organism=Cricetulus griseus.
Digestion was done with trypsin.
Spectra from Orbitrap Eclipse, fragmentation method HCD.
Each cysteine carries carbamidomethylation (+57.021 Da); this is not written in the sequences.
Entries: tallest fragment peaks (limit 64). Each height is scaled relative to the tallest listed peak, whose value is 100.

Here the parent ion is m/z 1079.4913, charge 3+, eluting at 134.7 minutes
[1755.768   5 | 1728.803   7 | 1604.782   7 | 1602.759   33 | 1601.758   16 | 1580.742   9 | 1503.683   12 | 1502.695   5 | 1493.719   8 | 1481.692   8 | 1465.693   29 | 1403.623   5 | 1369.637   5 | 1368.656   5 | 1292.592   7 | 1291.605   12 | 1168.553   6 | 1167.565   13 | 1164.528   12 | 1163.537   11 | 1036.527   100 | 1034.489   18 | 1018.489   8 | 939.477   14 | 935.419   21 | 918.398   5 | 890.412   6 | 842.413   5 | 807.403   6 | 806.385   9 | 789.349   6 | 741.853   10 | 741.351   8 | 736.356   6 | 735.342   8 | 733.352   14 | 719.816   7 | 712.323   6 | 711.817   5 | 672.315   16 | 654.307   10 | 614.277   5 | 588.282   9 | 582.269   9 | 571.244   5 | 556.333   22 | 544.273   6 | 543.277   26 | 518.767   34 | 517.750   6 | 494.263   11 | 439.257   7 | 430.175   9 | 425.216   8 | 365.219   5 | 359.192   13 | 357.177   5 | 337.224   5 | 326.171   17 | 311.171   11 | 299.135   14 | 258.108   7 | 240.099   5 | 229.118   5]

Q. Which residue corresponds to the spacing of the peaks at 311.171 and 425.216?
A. Peak-to-peak difference 114.045; matches asparagine (N), residue mass 114.043.

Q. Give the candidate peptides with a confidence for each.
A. NPVNYFAEVEQM[+15.9949]AFDPSNMPPGIEPSPDK
Confidence in the match: very strong

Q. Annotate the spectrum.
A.
| m/z | ion |
|---|---|
| 359.19 | y3 +PDK |
| 543.28 | y5 +PS |
| 672.32 | y6 +E |
| 842.41 | y8 +GI |
| 939.48 | y9 +P |
| 1036.53 | y10 +P |
| 518.77 | y10²⁺ |
| 1167.57 | y11 +M |
| 1368.66 | y13 +SN |
| 1465.69 | y14 +P |
| 733.35 | y14²⁺ |
| 1580.74 | y15 +D |
| 311.17 | b3 +NPV |
| 425.22 | b4 +N |
| 588.28 | b5 +Y |
| 735.34 | b6 +F |
| 806.39 | b7 +A |
| 935.42 | b8 +E |
| 1034.49 | b9 +V |
| 1163.54 | b10 +E |
| 1291.61 | b11 +Q |
| 654.31 | y6-H2O |
| 571.24 | b5-NH3 |
| 789.35 | b7-NH3 |
| 918.40 | b8-NH3 |
| 229.12 | internal-EV |
| 240.10 | internal-EQ-H2O |
| 258.11 | internal-EQ |
| 299.14 | internal-PSN |
| 357.18 | internal-VEQ |
| 365.22 | internal-PPGI |
| 430.18 | internal-PSNM |
| 494.26 | internal-PPGIE |